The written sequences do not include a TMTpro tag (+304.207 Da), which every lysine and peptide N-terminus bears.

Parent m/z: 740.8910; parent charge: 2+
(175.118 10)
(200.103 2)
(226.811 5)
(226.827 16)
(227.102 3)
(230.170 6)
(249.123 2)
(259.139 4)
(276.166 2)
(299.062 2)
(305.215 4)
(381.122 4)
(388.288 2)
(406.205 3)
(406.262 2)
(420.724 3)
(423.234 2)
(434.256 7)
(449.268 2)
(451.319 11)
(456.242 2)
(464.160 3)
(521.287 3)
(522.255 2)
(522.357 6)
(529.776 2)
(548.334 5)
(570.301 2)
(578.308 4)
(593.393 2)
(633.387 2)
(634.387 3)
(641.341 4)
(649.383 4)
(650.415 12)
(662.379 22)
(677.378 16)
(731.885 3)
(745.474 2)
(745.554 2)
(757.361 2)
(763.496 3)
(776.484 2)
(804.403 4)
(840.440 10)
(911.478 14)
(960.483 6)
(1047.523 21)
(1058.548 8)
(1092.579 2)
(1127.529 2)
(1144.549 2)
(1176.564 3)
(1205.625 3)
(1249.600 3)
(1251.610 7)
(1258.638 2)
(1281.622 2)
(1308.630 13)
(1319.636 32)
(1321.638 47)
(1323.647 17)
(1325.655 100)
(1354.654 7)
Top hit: ESGVYAFFTR
Estimated confidence: confident
Mods: only the fixed ones
Monoisotopic mass: 1479.7683 Da
Precursor mass error: -0.6 ppm
Precursor neutral mass: 1479.767 Da
Order not fixed by the main ion series: none
Fragment annotation: y1 (175.12), y2-NH3 (259.14), y2 (276.17), intact tag (305.22), y3-NH3 (406.21), a1 (406.26), y3 (423.23), b1 (434.26), b2 (521.29), y4 (570.30), b3 (578.31), y5 (641.34), a4 (649.38), b4 (677.38), precursor-H2O++ (731.89), y6 (804.40), b5 (840.44), b6 (911.48), y8 (960.48), y9 (1047.52), b7 (1058.55)

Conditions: Proteins were proteolysed with trypsin. MS used: Orbitrap Fusion Lumos.